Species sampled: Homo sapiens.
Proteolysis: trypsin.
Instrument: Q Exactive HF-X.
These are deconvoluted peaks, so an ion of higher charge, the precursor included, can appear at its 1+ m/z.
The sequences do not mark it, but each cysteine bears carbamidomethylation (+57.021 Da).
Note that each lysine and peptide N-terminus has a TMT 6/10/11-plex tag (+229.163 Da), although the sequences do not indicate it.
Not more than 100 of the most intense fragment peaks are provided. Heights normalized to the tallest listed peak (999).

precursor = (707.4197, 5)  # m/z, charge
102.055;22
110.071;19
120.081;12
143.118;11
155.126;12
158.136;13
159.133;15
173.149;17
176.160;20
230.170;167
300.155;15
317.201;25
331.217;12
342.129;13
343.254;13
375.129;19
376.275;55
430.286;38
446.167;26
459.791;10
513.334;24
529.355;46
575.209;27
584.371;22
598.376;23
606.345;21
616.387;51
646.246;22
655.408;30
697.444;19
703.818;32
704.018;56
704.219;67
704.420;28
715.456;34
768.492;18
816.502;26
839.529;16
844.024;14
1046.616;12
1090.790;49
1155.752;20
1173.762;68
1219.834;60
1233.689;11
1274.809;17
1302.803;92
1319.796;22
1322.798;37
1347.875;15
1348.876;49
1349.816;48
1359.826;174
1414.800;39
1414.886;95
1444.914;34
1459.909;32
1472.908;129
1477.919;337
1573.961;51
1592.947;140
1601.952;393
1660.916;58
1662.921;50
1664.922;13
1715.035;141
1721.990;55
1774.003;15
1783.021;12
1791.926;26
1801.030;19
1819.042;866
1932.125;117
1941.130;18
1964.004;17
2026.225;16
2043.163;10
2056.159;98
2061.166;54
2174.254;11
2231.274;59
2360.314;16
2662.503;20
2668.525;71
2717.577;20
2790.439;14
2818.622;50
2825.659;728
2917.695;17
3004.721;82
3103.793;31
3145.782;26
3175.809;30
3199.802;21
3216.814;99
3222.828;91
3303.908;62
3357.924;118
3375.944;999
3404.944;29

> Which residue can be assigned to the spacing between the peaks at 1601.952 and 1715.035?
Observed 113.083, residue mass 113.084, matched to leucine or isoleucine (L/I).

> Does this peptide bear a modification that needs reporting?
The answer is no.

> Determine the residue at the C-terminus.
Lysine, K.

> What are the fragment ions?
y1 376.28
y3 1090.79
y4 1219.83
y5 1348.88
y6 1477.92
y7 1592.95
y8 1721.99
y9 1819.04
y10 1932.13
y11 2061.17
y12 2174.25
y13 2231.27
y14 2360.31
y15 2717.58
y16 2818.62
y17 2917.70
y18 3004.72
y19 3103.79
b1 317.20
b2 430.29
b3 529.36
b4 616.39
b5 715.46
b6 816.50
b7 1173.76
b8 1302.80
b9 1359.83
b10 1472.91
b11 1601.95
b12 1715.04
b14 1941.13
b15 2056.16
y6-H2O 1459.91
y9-H2O 1801.03
y11-H2O 2043.16
b4-H2O 598.38
b5-H2O 697.44
b7-H2O 1155.75
a8 1274.81
a10 1444.91
a11 1573.96
precursor-H2O^5 703.82
precursor-NH3^5 704.02
int. EGL 300.16
int. PED 342.13
imm. E 102.06
intact tag 230.17
precursor-NH3^5 iso1 704.22
precursor-NH3^5 iso2 704.42

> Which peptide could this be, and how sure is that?
SLVSVTKEGLELPEDEEEKKK, probability 0.99

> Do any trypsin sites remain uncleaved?
3: after K7, K19 and K20.

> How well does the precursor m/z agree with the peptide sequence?
theoretical_mz=707.4198; error=-0.1 ppm.

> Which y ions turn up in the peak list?
y1, y3, y4, y5, y6, y7, y8, y9, y10, y11, y12, y13, y14, y15, y16, y17, y18 and y19.